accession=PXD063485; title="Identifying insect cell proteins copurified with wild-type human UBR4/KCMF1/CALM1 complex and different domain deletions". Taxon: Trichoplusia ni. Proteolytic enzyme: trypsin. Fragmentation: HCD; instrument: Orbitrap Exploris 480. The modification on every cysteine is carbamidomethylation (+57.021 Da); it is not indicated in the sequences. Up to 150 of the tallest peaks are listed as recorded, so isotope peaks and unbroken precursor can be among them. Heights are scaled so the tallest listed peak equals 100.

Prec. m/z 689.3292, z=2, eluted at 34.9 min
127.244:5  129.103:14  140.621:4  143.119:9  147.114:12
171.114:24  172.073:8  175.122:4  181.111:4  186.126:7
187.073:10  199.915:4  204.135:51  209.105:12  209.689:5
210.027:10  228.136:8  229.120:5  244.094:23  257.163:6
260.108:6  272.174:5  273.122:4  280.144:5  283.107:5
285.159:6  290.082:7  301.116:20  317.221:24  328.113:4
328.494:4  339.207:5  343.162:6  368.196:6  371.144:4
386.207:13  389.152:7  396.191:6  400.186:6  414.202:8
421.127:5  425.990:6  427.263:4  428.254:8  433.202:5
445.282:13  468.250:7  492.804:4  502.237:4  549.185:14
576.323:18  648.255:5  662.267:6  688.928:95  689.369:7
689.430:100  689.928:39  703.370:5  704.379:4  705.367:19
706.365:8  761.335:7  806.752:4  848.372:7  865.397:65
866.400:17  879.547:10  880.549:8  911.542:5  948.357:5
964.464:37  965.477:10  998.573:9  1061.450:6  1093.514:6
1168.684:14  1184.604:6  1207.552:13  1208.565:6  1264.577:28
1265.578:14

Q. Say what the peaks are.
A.
  147.114 y1 +K
  204.135 y2 +G
  317.221 y3 +I
  445.282 y4 +Q
  576.323 y5 +M
  705.367 y6 +E
  865.397 y7 +C
  433.202 y7(2+)
  964.464 y8 +V
  1093.514 y9 +E
  1207.552 y11 +GG
  1264.577 y12 +G
  171.114 b2 +LG
  228.136 b3 +G
  285.159 b4 +G
  414.202 b5 +E
  1061.450 b10
  129.103 y1-18
  186.126 y2-18
  428.254 y4-17
  848.372 y7-17
  396.191 b5-18
  143.119 a2
  257.163 a4
  386.207 a5
  172.073 GGG internal
  187.073 GE internal
  229.120 EV internal
  244.094 GGE internal
  260.108 VC internal
  290.082 CE internal
  301.116 GGGE internal
  343.162 GGEV internal
  371.144 EVC-18 internal
  389.152 EVC internal
  421.127 CEM internal
  502.237 EMQI internal
  549.185 CEMQ internal
  706.365 y6 13C
  866.400 y7 13C
  1208.565 y11 13C
  1265.578 y12 13C

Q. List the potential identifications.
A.
1. LGGGEVCEMQIGK (99%)

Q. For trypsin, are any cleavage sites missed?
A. It has none.